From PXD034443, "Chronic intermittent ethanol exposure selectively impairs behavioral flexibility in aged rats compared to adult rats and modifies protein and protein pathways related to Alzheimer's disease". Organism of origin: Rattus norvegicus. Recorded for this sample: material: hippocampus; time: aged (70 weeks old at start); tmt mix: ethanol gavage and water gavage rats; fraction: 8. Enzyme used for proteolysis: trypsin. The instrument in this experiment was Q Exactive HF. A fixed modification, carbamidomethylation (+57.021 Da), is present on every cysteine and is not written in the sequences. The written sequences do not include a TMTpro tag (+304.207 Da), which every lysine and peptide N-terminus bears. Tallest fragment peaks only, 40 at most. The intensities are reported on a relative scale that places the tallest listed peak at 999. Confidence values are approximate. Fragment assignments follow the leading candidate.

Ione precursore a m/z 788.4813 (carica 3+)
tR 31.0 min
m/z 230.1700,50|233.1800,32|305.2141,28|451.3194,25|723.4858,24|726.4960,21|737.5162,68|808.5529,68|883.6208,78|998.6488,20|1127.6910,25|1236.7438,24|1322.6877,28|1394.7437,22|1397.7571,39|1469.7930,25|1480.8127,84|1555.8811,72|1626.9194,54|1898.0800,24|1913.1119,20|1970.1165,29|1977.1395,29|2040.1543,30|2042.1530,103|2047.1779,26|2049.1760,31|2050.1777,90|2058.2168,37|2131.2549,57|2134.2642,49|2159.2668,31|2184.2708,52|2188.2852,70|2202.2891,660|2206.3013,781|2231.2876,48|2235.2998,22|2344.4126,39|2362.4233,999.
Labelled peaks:
| m/z | ion |
|---|---|
| 305.2141 | whole tag |
| 451.3194 | y1+ |
| 737.5162 | b1+ |
| 808.5529 | b2+ |
| 883.6208 | y2+ |
| 998.6488 | y3+ |
| 1127.6910 | y4+ |
| 1236.7438 | b6+ |
| 1480.8127 | b8+ |
| 1555.8811 | y8+ |
| 1626.9194 | y9+ |
| 1913.1119 | b9+ |
Best candidate: KAPTTEEDKK
How sure: high, 90%
Mods: only the fixed ones
Molecular formula: C80[13C]28H183N17[15N]8O31
Calculated monoisotopic mass: 2362.4214 Da
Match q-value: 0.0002
Source protein: Eukaryotic translation initiation factor 3 subunit C (Eif3c, B5DFC8)
Protein positions: 257-266
Taxon: Rattus norvegicus
Precursor neutral mass: 2362.422 Da